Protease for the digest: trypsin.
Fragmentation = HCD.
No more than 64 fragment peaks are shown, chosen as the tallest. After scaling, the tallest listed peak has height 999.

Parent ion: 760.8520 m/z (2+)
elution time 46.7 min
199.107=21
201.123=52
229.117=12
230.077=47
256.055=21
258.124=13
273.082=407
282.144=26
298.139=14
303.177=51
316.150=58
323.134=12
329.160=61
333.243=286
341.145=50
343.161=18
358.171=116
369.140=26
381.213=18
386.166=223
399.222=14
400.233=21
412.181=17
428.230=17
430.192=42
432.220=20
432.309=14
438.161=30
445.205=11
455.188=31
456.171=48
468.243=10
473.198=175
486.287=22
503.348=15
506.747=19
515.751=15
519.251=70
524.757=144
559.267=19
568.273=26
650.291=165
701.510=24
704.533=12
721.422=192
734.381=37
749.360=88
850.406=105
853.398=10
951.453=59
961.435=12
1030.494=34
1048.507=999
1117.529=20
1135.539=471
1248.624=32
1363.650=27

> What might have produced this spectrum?
[Carbamyl]-NDLSPTTVMSEGAR, probability 0.99

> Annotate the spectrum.
mz,ion
199.107,internal-PT
201.123,internal-LS
229.117,internal-DL
256.055,b2-NH3
273.082,b2
298.139,internal-DLS-H2O
303.177,y3
316.150,internal-DLS
358.171,a3
369.140,b3-NH3
386.166,b3
399.222,internal-LSPT
432.220,y4
445.205,a4
455.188,b4-H2O
456.171,b4-NH3
473.198,b4
515.751,y10-H2O 2+
519.251,y5
524.757,y10 2+
559.267,y11-H2O 2+
568.273,y11 2+
650.291,y6
749.360,y7
850.406,y8
853.398,b8-H2O
951.453,y9
1030.494,y10-H2O
1048.507,y10
1117.529,y11-H2O
1135.539,y11
1248.624,y12
1363.650,y13

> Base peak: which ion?
The ion at m/z 1048.507 is y10, corresponding to the last 10 residues (PTTVMSEGAR), charge 1+.

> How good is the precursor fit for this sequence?
With a calculated m/z of 760.8541, the error comes to -2.8 ppm.

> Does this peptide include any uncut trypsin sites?
None present.